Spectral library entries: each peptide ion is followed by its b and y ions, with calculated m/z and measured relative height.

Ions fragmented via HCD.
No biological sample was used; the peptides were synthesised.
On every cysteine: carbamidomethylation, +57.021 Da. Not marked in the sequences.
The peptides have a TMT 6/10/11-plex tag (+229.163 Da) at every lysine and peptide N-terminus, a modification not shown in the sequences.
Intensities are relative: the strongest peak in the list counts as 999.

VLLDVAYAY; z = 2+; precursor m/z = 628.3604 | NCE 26
182.081 90 y(1)
253.118 140 y(2)
416.182 20 y(3)
555.407 10 b(3)
670.434 140 b(4)
769.502 190 b(5)
840.539 999 b(6)
1003.603 260 b(7)
1074.640 60 b(8)

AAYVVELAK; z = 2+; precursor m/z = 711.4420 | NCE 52
301.207 899 b(1)
372.244 999 b(2)
376.276 160 y(1)
447.313 90 y(2)
535.308 559 b(3)
560.397 40 y(3)
634.376 210 b(4)
689.440 20 y(4)
733.445 60 b(5)
862.487 30 b(6)

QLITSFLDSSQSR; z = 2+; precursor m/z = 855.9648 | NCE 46
175.119 300 y(1)
262.151 80 y(2)
358.229 999 b(1)
390.210 40 y(3)
471.313 490 b(2)
477.242 70 y(4)
564.274 609 y(5)
584.397 210 b(3)
679.301 30 y(6)
685.445 110 b(4)
772.477 120 b(5)
792.385 20 y(7)
919.545 40 b(6)
939.453 20 y(8)
1026.485 30 y(9)
1127.533 40 y(10)
1147.656 20 b(8)
1240.617 30 y(11)
1353.701 10 y(12)

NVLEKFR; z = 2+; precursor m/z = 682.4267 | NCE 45
175.119 500 y(1)
322.187 120 y(2)
344.213 999 b(1)
443.282 669 b(2)
510.824 20 y(6)++
521.837 50 b(5)++
556.366 390 b(3)
679.445 260 y(3)
685.408 420 b(4)
808.488 70 y(4)
921.572 120 y(5)
1020.640 110 y(6)
1042.666 20 b(5)

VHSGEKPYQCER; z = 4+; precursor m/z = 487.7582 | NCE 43
175.119 290 y(1)
233.652 440 b(2)++
277.168 230 b(3)++
304.162 50 y(2)
305.679 240 b(4)++
329.239 999 b(1)
366.222 170 b(6)+++
370.200 170 b(5)++
464.192 180 y(3)
466.298 340 b(2)
548.829 150 b(6)++
553.330 50 b(3)
592.251 270 y(4)
605.316 100 y(7)++
669.837 50 y(8)++
698.348 60 y(9)++
739.394 60 b(5)
741.864 90 y(10)++
755.314 320 y(5)
852.367 400 y(6)